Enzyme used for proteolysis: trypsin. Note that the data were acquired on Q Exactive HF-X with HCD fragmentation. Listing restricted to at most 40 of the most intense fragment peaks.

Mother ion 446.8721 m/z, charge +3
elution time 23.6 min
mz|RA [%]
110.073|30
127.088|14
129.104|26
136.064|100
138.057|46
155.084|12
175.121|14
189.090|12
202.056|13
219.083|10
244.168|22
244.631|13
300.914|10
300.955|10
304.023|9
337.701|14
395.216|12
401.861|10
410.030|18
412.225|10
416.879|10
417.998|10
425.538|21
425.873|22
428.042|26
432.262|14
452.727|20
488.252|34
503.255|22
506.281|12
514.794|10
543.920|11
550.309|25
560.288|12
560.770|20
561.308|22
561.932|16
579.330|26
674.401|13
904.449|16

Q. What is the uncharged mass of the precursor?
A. The value is 1337.594 Da, the product of (m/z − 1.00728) and 3.

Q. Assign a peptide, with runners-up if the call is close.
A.
- AM(ox)DTN(deam)DIEKER (prob. 99%)

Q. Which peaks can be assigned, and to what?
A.
- 155.084: b2-CH4SO
- 175.121: y1
- 219.083: b2
- 337.701: y5^2
- 395.216: y6^2
- 425.538: prec-CH4SO^3
- 425.873: prec-CH4SO^3 13C
- 432.262: y3
- 452.727: y7^2
- 503.255: y8^2
- 560.770: y9^2
- 561.308: y4
- 674.401: y5
- 904.449: y7

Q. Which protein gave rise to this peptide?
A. Large ribosomal subunit assembly factor BipA (typA, A0AB35FWT7, Leuconostoc gelidum), residues 44 to 54; it is shared, with other genes numbering 1.